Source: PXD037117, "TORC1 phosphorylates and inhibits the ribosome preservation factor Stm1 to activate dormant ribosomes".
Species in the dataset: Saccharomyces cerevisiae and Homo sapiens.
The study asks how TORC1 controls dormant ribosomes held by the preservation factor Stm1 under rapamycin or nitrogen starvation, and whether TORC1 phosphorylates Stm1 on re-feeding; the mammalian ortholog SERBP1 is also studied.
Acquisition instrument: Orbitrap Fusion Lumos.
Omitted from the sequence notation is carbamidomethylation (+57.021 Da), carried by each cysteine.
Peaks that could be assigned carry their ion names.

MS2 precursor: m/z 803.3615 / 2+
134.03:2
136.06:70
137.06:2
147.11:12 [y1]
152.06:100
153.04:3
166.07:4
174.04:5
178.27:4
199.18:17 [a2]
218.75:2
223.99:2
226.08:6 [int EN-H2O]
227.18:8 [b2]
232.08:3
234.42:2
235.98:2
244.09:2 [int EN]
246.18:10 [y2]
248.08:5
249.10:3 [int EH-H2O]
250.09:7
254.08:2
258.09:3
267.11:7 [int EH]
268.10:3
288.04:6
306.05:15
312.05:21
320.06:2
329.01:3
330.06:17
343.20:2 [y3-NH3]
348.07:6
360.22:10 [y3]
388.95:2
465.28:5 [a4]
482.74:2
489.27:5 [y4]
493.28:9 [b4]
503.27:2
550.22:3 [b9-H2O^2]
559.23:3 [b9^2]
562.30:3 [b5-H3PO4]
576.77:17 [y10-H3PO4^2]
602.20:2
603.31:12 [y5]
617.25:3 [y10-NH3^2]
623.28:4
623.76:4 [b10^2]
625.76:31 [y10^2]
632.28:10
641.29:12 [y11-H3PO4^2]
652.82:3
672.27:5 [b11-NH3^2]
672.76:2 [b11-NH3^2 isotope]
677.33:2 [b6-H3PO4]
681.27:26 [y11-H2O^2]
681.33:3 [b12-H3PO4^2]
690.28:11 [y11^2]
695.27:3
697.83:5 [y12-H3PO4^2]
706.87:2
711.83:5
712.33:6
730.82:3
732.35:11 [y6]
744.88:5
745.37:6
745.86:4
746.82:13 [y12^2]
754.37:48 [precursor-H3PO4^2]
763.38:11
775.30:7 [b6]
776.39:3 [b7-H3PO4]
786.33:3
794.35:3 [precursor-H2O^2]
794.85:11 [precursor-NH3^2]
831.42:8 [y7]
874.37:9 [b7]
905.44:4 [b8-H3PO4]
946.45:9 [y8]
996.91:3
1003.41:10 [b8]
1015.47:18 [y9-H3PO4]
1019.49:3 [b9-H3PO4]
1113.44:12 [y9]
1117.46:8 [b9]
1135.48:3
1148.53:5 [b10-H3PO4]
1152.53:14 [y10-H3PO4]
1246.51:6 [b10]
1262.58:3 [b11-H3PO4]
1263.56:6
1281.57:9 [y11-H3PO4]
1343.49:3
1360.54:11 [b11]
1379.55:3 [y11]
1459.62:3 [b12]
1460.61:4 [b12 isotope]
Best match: IIEHS(ph)DVENENVK, probability 99%
Mods: phosphorylation on S5 | Formula: C64H105N18O28P | Calculated monoisotopic mass: 1604.7083 Da | Mass error: +0.1 ppm | Share of listed intensity explained: 55% | Bonds covered: 12 of 12 | Stretches of unproven order: none